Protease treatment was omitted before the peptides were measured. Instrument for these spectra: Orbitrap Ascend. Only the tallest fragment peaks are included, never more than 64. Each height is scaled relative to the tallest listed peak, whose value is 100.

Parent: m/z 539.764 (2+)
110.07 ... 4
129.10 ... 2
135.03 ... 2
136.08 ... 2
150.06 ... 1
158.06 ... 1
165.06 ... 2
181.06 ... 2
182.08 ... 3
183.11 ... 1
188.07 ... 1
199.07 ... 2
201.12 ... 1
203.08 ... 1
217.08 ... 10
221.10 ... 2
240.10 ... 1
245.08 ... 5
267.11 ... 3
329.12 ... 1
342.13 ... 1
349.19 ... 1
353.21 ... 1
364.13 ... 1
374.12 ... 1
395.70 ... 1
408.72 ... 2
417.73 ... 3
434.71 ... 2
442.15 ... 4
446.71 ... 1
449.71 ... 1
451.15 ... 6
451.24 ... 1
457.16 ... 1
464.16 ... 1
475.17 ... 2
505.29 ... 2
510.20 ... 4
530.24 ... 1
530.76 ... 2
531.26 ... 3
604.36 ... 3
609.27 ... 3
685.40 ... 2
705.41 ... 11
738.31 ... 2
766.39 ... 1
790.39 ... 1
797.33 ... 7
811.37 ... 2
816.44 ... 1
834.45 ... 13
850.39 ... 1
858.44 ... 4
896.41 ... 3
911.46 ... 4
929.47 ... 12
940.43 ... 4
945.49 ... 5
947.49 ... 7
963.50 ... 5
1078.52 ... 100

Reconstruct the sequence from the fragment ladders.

The precursor m/z of 539.764 at charge 2+ translates to a neutral mass of 1077.513 Da.

y series, read from the C-terminus, beginning at water plus a proton (19.018):
y1 150.06: +131.04 = M
y2 221.10: +71.04 = A
y3 349.19: +128.09 = K
y4 505.29: +156.10 = R
y5 604.36: +99.07 = V
y6 705.41: +101.05 = T
y7 834.45: +129.04 = E
y8 963.50: +129.05 = E
Interval from the last y ion to the full peptide (MH+): 115.02 = D

For the b series, read from the N-terminus and start from a proton (1.007):
b2 245.08: +244.07 = a gap, perhaps D + E, or M(+15.99) + P
b3 374.12: +129.04 = E
b4 475.17: +101.05 = T
b ion 858.44: +383.27 = a gap (residues unknown)
b ion 929.47: +71.03 = A
Difference between MH+ less water and the last b ion: 131.04 = M

DEETVRKAM is the matched peptide, and its calculated mass is 1077.512 Da.

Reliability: almost certain
Ion assignments: 1078.52 is precursor, 834.45 is y7, 929.47 is b8, 705.41 is y6, 217.08 is a2, 245.08 is b2, 945.49 is y8-18, 963.50 is y8, 858.44 is b7, 911.46 is b8-18, 417.73 is y7(2+), 604.36 is y5, 221.10 is y2, 505.29 is y4, 530.76 is precursor-18(2+), 475.17 is b4, 408.72 is y7-18(2+), 816.44 is y7-18, 349.19 is y3, 457.16 is b4-18, 353.21 is y6(2+), 150.06 is y1, 374.12 is b3